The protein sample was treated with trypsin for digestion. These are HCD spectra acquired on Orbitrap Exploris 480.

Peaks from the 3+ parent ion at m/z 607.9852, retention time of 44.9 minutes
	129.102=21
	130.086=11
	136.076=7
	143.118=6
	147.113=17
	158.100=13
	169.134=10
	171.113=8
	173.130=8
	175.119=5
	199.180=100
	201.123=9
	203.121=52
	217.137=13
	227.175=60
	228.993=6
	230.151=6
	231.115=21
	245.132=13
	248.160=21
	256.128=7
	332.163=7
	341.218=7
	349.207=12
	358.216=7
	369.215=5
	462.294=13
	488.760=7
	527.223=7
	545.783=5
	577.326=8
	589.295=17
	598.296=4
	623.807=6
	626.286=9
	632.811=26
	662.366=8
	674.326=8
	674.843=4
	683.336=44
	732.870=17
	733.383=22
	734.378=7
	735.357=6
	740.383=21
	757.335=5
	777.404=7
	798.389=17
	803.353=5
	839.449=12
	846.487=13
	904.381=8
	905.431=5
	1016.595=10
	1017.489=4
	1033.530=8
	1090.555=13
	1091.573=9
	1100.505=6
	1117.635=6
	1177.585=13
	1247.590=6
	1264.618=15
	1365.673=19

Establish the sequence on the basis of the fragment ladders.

Taking the precursor at m/z 607.9852 with its charge of 3+, we get a neutral mass of 1820.934 Da.

Take water plus a proton (19.018) as the start and read the y series from the C-terminus:
y1 147.113: +128.095 = K
y2 248.160: +101.047 = T
y3 349.207: +101.047 = T
y4 462.294: +113.087 = L/I
y5 577.326: +115.032 = D
y6 740.383: +163.057 = Y
y7 839.449: +99.066 = V
y9 1033.530: +194.081 = a gap consistent with G + H
y10 1090.555: +57.025 = G
y11 1177.585: +87.030 = S
y12 1264.618: +87.033 = S
y13 1365.673: +101.055 = T
From: last y ion; to: whole peptide (MH+); difference: 456.27 = an unread stretch

b-ion ladder, read starting at the N-terminus, from a single proton (1.007):
b2 227.175: +226.168 = a gap consistent with L/I + L/I
b3 358.216: +131.041 = M

The complement of y 1365.673 lies 99.06 from b 358.216: V

What the steps support is <226.168>MVTSSG<194.081>VYDLTTK; they leave the rest open. Any L could be I.

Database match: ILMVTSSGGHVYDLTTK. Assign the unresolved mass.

226.168: IL, 226.168 by calculation
194.081: GH, 194.080 by calculation
Whole peptide: calculated 1820.934 Da, measured 1820.934.

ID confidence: 99%
Fragment matches: [(199.180, "a2"), (227.175, "b2"), (203.121, "int. MV-CO"), (683.336, "y13 2+"), (632.811, "y12 2+"), (231.115, "int. MV"), (740.383, "y6"), (248.160, "y2"), (129.102, "y1-H2O"), (1365.673, "y13"), (798.389, "y15 2+"), (589.295, "y11 2+"), (147.113, "y1"), (732.870, "y14 2+"), (1264.618, "y12"), (1090.555, "y10"), (217.137, "int. LM-CO"), (1177.585, "y11"), (245.132, "int. LM"), (462.294, "y4"), (839.449, "y7"), (349.207, "y3"), (130.086, "y1-NH3"), (201.123, "int. VT"), (674.326, "y13-H2O 2+"), (1033.530, "y9"), (577.326, "y5"), (173.130, "int. VT-CO"), (358.216, "b3"), (136.076, "immonium Y"), (332.163, "int. MVT"), (488.760, "y8 2+"), (623.807, "y12-H2O 2+"), (230.151, "y2-H2O"), (1247.590, "y12-NH3"), (545.783, "y10 2+")]